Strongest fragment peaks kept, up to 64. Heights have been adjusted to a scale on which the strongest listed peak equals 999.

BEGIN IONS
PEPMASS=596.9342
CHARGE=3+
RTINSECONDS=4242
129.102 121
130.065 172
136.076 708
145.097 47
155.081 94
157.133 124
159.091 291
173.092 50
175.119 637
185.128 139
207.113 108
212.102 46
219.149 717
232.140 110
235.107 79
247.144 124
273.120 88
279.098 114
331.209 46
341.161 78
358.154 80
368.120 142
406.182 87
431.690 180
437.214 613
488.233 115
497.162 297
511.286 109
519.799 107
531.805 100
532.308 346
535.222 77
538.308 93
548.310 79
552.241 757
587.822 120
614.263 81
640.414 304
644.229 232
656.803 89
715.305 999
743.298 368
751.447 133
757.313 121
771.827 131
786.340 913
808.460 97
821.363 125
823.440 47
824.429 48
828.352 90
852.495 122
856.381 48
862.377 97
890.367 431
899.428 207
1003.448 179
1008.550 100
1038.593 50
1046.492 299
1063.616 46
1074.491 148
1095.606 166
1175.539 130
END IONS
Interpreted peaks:
Imm-Y	136.076
int(LA-CO)	157.133
y1	175.119
int(LA)	185.128
int(AY-CO)	207.113
a2	219.149
int(AY)	235.107
b2	247.144
y2-NH3	273.120
int(YD)	279.098
y5^2+	358.154
int(DDH)	368.120
y3	437.214
int(DDHE)	497.162
y4	552.241
b5	614.263
y10^2+	656.803
y5	715.305
b6	743.298
y12^2+	771.827
y6	786.340
y13^2+	821.363
a7	862.377
b7	890.367
y7	899.428
b8	1003.448
y8	1046.492
b9	1074.491
y9	1175.539
Peptide matches:
* FVDDHEFLAYDFDR (99%)
PTMs: none; Elemental formula: C83H109N19O26; Calculated mass: 1787.7791 Da; Intensity explained: 69%; Bond coverage: 11 of 13; Source protein: Reverse transcriptase domain-containing protein (Pden_0447, A1AZ67); Location: 323-336; Taxon: Paracoccus denitrificans; Precursor neutral mass: 1787.781 Da

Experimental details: Species sampled: Paracoccus denitrificans SD1. Sample details: material: cells. Digestion enzyme: trypsin. Tandem mass spectra were obtained on Orbitrap Exploris 480 by means of HCD fragmentation.